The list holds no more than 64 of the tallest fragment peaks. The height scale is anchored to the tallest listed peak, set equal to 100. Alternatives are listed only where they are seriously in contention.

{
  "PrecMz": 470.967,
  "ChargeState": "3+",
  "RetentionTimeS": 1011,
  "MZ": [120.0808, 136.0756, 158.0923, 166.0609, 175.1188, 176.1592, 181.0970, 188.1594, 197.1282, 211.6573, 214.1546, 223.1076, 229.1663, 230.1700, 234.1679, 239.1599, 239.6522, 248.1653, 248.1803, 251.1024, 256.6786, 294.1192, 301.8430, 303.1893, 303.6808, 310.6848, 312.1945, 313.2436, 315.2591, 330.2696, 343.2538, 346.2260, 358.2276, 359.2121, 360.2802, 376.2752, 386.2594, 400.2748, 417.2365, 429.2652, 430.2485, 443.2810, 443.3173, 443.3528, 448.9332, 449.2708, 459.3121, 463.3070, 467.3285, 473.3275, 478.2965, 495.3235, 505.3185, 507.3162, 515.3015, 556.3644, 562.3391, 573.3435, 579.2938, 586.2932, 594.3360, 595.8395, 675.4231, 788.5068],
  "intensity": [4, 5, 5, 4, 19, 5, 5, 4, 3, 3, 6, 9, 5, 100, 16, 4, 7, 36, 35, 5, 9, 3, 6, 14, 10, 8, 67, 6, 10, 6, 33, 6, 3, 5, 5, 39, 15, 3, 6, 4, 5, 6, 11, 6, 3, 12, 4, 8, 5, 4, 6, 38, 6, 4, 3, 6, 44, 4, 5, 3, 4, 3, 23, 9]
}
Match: K[TMT6plex]HQLLGEK[TMT6plex], 0.55 or [TMT6plex]-KHQLLGEK[TMT6plex], 0.30
Positional isomers that this scan does not fully resolve.
Neutral mass: 1409.879 Da
Identified fragments, assuming the first:
* 230.1700 = tag ion
* 239.1599 = b2-H2O²⁺
* 239.6522 = b2-NH3²⁺
* 248.1653 = b2²⁺
* 303.1893 = b3-H2O²⁺
* 303.6808 = b3-NH3²⁺
* 312.1945 = b3²⁺
* 330.2696 = a1
* 376.2752 = y1
* 467.3285 = a2
* 478.2965 = b2-NH3
* 495.3235 = b2
* 505.3185 = y2
* 562.3391 = y3
* 675.4231 = y4
* 788.5068 = y5

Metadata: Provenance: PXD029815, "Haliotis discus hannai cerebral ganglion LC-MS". In terms of species, the sample is from Haliotis discus hannai. Conditions of this sample: run type: fraction series; material: cerebral ganglion; time of day: 00:00 (group D) and 12:00 (group L) mixed in TMT set. Protein cleavage by trypsin. These are HCD spectra acquired on LTQ FT.